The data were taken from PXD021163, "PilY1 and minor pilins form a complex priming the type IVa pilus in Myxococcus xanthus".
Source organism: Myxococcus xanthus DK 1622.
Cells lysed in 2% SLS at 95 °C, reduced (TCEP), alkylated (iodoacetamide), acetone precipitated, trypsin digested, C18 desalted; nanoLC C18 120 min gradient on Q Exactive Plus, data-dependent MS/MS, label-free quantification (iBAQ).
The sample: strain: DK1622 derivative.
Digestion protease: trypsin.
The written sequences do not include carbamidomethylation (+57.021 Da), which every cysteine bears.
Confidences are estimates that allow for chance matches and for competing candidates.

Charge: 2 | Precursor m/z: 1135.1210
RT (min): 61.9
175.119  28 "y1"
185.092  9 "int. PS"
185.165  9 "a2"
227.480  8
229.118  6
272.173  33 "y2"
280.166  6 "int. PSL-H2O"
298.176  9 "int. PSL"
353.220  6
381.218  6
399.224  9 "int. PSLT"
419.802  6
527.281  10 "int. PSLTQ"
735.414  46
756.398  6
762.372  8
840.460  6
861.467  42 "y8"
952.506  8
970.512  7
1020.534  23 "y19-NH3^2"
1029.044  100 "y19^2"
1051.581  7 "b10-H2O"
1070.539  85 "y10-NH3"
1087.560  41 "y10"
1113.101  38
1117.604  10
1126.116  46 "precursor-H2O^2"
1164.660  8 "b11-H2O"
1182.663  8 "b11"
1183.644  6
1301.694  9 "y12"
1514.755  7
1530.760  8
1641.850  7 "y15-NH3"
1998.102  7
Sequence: LVPSLTQTQTIPEGTGAFRPR
Match confidence: 90%
Lower-ranked matches: none in contention
Mods: none; Formula: C100H165N29O31; Error: +2.1 ppm; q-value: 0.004; Source protein: Polyketide synthase type I (MXAN_4300, Q1D4E8); Location: 1028-1048; Organism: Myxococcus xanthus; Precursor neutral mass: 2268.227 Da; Stretches of unproven order: L1-V2, P3-Q9, T10-I11, P12-E13, G14-R19